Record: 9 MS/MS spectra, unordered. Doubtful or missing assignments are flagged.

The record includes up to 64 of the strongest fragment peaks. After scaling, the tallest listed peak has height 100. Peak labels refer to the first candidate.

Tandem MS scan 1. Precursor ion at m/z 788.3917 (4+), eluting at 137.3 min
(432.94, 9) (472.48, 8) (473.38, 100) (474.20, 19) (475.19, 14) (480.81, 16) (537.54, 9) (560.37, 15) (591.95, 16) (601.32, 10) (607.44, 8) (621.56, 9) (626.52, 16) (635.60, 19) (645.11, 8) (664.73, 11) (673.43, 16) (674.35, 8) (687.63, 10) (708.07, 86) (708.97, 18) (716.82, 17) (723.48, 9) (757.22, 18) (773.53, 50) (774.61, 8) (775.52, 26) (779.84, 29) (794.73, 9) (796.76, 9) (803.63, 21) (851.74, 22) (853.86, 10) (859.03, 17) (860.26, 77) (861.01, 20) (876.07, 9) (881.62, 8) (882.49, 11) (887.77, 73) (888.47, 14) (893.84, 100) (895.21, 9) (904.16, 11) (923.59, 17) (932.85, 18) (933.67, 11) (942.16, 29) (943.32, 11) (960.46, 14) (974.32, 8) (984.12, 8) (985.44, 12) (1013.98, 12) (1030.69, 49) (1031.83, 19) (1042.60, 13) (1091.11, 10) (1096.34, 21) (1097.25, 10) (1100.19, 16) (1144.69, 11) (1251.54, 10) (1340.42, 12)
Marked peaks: 473.38 = y2; 474.20 = y2 M+1; 673.43 = y4; 674.35 = y4 M+1; 708.07 = b10++; 882.49 = y7-H2O; 923.59 = b15-H2O++; 960.46 = y18++
Putative IDs:
1) (tmt)-NFTFNDDFSPSSTSSADLSGLGAEPK(tmt) selected as M+1	long shot, 35%

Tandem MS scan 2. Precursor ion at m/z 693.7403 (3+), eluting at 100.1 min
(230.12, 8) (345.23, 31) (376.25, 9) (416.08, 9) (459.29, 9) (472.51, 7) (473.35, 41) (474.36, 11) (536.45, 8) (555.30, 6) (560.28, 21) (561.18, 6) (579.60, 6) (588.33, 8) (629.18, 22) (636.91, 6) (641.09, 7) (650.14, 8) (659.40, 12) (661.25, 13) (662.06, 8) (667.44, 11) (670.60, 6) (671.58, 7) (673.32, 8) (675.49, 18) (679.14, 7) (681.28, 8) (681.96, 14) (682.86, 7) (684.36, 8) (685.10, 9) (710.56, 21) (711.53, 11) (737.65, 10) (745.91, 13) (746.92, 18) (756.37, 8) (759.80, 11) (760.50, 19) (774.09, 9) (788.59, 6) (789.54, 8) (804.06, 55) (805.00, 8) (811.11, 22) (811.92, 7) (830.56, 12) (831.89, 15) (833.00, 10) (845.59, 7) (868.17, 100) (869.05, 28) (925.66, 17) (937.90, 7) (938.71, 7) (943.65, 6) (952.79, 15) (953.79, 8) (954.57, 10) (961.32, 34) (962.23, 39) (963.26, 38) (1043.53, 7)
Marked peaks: 345.23 = b1; 376.25 = y1; 416.08 = y3++; 459.29 = b2; 472.51 = y4++; 473.35 = y2; 474.36 = y2 M+1; 536.45 = y5++; 588.33 = b3; 659.40 = a4; 737.65 = y9-H2O++; 746.92 = y9++; 756.37 = b5-H2O; 804.06 = b10++; 811.11 = y10++; 830.56 = y3; 868.17 = y11++; 925.66 = y4-H2O; 943.65 = y4
Putative IDs:
1) (tmt)-N(deam)NEVSFSQIK(tmt)PK(tmt)	very likely, 90%
2) (tmt)-NN(deam)EVSFSQIK(tmt)PK(tmt)	long shot, 10%
Chemical formula: C85[13C]12H158N19[15N]3O27
Calculated mass: 2078.1980 Da
Backbone bonds with an ion: 8 of 11
Source protein: Receptor-type tyrosine-protein phosphatase eta (PTPRJ, Q12913)

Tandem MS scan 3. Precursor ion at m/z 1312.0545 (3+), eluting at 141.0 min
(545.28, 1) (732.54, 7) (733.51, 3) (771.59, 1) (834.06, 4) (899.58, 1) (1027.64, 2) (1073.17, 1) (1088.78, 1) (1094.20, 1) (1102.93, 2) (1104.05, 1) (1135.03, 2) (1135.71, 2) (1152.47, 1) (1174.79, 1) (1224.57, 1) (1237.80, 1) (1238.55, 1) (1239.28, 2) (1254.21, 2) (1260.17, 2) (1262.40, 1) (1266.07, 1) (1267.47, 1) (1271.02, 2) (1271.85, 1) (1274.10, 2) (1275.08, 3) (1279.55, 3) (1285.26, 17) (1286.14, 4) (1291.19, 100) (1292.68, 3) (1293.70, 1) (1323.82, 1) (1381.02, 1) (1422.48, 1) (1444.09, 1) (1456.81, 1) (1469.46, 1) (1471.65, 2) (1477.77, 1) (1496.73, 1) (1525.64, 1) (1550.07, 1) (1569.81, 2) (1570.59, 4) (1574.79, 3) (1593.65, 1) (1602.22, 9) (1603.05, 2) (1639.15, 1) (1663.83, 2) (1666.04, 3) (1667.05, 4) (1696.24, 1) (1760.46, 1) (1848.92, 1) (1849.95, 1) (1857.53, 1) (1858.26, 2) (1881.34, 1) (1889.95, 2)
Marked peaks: 732.54 = y4; 733.51 = y4 M+1; 834.06 = y12++; 1135.03 = b17++; 1292.68 = y9-NH3; 1293.70 = y9-NH3 M+1; 1602.22 = b25++; 1667.05 = y12
Putative IDs:
1) (tmt)-WELLQQM(ox)NVGTRPINLEPIFQ(deam)GYIDSLK(tmt)R	likely, 70%
2) (tmt)-WELLQQM(ox)NVGTRPINLEPIFQGYIDSLK(tmt)R selected as M+1	long shot, 5%

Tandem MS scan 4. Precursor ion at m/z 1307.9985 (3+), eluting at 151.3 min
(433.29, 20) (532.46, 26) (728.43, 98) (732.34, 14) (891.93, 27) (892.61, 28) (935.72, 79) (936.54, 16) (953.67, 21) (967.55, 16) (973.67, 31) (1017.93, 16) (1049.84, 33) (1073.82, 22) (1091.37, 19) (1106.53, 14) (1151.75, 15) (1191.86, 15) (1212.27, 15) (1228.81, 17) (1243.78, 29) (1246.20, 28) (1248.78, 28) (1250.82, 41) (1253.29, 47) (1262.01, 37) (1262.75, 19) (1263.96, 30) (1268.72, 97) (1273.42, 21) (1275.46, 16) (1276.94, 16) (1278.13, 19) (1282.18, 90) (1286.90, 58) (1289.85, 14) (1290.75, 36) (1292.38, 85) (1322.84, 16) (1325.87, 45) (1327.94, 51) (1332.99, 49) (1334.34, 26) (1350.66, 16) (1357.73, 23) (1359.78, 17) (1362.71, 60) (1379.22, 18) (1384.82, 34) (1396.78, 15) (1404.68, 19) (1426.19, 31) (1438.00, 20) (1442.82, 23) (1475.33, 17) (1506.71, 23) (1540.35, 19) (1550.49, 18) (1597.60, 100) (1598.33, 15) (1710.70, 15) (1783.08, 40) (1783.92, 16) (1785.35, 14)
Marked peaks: 433.29 = y2; 532.46 = y3; 728.43 = b5; 732.34 = y5; 935.72 = y15++; 973.67 = y7; 1049.84 = y17++; 1106.53 = y18++; 1396.78 = b11; 1442.82 = y11; 1506.71 = b12-H2O; 1597.60 = y26++; 1710.70 = b13; 1783.08 = y14; 1783.92 = y14 M+1
Putative IDs:
1) (tmt)-EAANLPPEDDDQWLDLSPDQLDQLLQEAVGK(tmt) selected as M+1	very likely, 85%
Chemical formula: C166[13C]8H272N40[15N]2O60
Calculated mass: 3919.9733 Da
Backbone bonds with an ion: 11 of 30
Source protein: Protein ecdysoneless homolog (ECD, O95905)

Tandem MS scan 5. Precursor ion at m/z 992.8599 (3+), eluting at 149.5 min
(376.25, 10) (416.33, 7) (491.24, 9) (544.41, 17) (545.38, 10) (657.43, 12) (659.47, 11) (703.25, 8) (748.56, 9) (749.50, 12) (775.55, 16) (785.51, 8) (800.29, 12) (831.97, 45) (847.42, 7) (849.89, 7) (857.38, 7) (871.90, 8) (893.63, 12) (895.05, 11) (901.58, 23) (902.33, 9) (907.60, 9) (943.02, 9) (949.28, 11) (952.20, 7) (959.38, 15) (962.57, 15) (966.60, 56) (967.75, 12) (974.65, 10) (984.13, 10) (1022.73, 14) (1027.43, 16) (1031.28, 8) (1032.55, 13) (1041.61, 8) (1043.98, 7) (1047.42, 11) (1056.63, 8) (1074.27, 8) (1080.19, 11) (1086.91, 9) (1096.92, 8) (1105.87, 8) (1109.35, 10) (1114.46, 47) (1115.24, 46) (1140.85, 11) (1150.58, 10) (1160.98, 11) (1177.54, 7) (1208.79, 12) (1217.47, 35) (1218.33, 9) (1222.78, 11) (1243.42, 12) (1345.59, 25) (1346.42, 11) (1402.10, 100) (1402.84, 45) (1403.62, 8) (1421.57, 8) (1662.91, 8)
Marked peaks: 416.33 = y3; 544.41 = y4; 657.43 = y5; 775.55 = b11++; 785.51 = y6; 831.97 = b12++; 893.63 = b5; 962.57 = b6-H2O; 1096.92 = b17++; 1160.98 = b18++; 1217.47 = b19++; 1222.78 = b8; 1345.59 = b21++; 1402.10 = b22++; 1662.91 = b12
Putative IDs:
1) (tmt)-YC(cam)VQLSQ(deam)IQAQISALEEQLQQIR	likely, 70%
2) (tmt)-YC(cam)VQLSQIQ(deam)AQISALEEQLQQIR	long shot, 10%
3) (tmt)-YC(cam)VQ(deam)LSQIQAQISALEEQLQQIR	long shot, 5%
Source protein: Keratin, type I cytoskeletal 10 (KRT10, P13645)

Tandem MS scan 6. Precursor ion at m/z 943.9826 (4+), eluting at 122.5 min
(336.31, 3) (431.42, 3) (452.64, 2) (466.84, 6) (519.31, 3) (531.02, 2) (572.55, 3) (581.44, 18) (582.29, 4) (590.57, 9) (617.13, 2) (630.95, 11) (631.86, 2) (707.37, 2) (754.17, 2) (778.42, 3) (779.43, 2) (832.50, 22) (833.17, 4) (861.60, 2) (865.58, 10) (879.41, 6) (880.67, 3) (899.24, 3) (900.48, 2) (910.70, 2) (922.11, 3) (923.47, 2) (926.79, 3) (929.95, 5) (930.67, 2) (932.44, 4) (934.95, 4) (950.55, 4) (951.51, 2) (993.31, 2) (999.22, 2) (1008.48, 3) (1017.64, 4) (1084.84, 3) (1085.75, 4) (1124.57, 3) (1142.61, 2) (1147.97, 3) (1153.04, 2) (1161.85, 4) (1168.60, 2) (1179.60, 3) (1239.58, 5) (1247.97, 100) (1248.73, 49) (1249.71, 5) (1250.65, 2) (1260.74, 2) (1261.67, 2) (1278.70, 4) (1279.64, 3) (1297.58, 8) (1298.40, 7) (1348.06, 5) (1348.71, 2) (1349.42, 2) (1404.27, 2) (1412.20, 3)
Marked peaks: 519.31 = b3; 581.44 = b10-H2O++; 590.57 = b10++; 630.95 = b11-H2O++; 707.37 = b5; 778.42 = b6; 832.50 = y21+++; 865.58 = y7; 879.41 = b7; 932.44 = b8-H2O; 950.55 = b8; 951.51 = b8 M+1; 1179.60 = b10; 1247.97 = y21++; 1278.70 = b11; 1279.64 = b11 M+1
Putative IDs:
1) (tmt)-TTSSTATAQTVPIDSFHNLSFTEQIQQHSLPR selected as M+1	toss-up, 60%
2) (tmt)-TTSSTATAQTVPIDSFHN(deam)LSFTEQIQQHSLPR	long shot, 15%
3) (tmt)-TTSSTATAQTVPIDSFHNLSFTEQ(deam)IQQHSLPR	long shot, 5%
Source protein: Ankyrin repeat domain-containing protein 50 (ANKRD50, Q9ULJ7)

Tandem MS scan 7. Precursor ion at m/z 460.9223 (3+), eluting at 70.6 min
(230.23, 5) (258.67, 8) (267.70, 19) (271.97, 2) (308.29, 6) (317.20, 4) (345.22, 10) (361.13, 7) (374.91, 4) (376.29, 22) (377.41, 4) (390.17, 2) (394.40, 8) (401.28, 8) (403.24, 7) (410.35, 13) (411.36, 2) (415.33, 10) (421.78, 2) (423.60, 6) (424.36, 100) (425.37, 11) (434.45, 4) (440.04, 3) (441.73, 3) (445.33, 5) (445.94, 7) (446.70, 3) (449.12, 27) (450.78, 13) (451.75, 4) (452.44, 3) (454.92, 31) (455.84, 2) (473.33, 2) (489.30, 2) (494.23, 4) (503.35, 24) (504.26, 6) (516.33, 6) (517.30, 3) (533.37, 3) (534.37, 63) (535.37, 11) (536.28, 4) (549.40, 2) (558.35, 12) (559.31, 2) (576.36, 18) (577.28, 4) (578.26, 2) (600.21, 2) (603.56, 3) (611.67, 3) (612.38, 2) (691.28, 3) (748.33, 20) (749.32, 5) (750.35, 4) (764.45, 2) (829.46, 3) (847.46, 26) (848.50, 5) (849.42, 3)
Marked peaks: 267.70 = y3++; 317.20 = y4++; 376.29 = y1; 377.41 = y1 M+1; 390.17 = b1; 403.24 = y6++; 415.33 = b6-H2O++; 424.36 = b6++; 445.33 = y2-H2O; 450.78 = b7-H2O++; 454.92 = p-H2O+++; 503.35 = b8++; 516.33 = y3-H2O; 534.37 = y3; 535.37 = y3 M+1; 558.35 = b3-H2O; 559.31 = b3-H2O M+1; 576.36 = b3; 577.28 = b3 M+1; 691.28 = b4; 748.33 = b5; 749.32 = b5 M+1; 829.46 = b6-H2O; 847.46 = b6; 848.50 = b6 M+1
Putative IDs:
1) (tmt)-C(cam)SVN(deam)GVASK(tmt)	very likely, 95%
Chemical formula: C52[13C]8H103N13[15N]2O19S
Calculated mass: 1379.7484 Da
Backbone bonds with an ion: 6 of 8
Source protein: Methylcrotonoyl-CoA carboxylase subunit alpha, mitochondrial (MCCC1, Q96RQ3)

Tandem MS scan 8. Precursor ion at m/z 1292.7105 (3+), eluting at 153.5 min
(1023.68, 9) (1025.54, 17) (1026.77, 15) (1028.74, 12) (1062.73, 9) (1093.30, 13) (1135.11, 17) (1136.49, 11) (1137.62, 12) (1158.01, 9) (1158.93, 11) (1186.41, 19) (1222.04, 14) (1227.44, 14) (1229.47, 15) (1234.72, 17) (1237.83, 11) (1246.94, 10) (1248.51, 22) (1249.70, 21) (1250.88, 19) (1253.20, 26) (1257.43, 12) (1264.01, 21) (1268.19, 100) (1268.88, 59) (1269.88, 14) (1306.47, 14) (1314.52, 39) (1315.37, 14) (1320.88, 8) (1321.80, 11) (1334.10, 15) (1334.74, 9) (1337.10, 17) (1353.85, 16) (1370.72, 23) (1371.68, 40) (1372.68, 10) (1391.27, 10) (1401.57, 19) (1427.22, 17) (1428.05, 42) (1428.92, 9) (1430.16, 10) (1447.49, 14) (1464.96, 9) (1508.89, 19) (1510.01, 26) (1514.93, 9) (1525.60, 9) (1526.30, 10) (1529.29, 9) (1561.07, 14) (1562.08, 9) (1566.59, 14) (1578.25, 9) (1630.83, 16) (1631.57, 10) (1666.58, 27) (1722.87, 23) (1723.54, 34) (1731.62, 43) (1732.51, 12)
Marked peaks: 1023.68 = y7; 1136.49 = y8; 1158.01 = b15++ or y19++; 1222.04 = b17++ or y20++; 1268.19 = b27+++; 1314.52 = b19++; 1320.88 = y10; 1370.72 = b20++; 1427.22 = b21++; 1508.89 = b22++
Putative IDs:
1) (tmt)-N(deam)K(tmt)DQEVNFQEYVTFLGALALIYNEALK(tmt)G	toss-up, 45%
2) (tmt)-NK(tmt)DQEVN(deam)FQEYVTFLGALALIYNEALK(tmt)G	long shot, 15%

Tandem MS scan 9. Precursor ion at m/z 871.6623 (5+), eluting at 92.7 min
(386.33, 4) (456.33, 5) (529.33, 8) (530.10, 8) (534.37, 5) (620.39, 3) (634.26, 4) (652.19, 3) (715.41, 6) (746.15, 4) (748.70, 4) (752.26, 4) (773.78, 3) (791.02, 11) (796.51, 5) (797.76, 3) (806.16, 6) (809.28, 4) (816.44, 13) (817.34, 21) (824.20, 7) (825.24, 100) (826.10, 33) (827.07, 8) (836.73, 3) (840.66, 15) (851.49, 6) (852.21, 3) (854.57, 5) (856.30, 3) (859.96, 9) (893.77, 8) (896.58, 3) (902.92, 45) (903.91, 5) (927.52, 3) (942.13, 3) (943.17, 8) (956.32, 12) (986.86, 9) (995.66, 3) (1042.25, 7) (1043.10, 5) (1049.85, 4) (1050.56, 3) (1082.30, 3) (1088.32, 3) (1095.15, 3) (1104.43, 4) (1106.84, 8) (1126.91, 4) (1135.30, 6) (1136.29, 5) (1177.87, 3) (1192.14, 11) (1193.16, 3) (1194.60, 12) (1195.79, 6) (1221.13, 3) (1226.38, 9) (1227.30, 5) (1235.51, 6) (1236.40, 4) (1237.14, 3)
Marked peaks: 529.33 = b6++; 534.37 = y3; 825.24 = y11++; 902.92 = b21+++; 986.86 = y14++; 1106.84 = b16++; 1192.14 = b18++; 1194.60 = y9; 1195.79 = y9 M+1
Putative IDs:
1) (tmt)-AALSQK(tmt)PLNNN(deam)NEDDEGISHVPK(tmt)PYGNNDSAK(tmt)	long shot, 25%
2) (tmt)-AALSQK(tmt)PLNN(deam)NNEDDEGISHVPK(tmt)PYGNNDSAK(tmt)	long shot, 25%
3) (tmt)-AALSQK(tmt)PLN(deam)NNNEDDEGISHVPK(tmt)PYGNNDSAK(tmt)	long shot, 25%
4) (tmt)-AALSQK(tmt)PLNNNN(deam)EDDEGISHVPK(tmt)PYGNNDSAK(tmt)	long shot, 10%

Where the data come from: The sample analysed here came from Homo sapiens. The protease here was trypsin. Run on Orbitrap Fusion, fragmented with CID. MS2 resolution: low (0.5 m/z tolerance).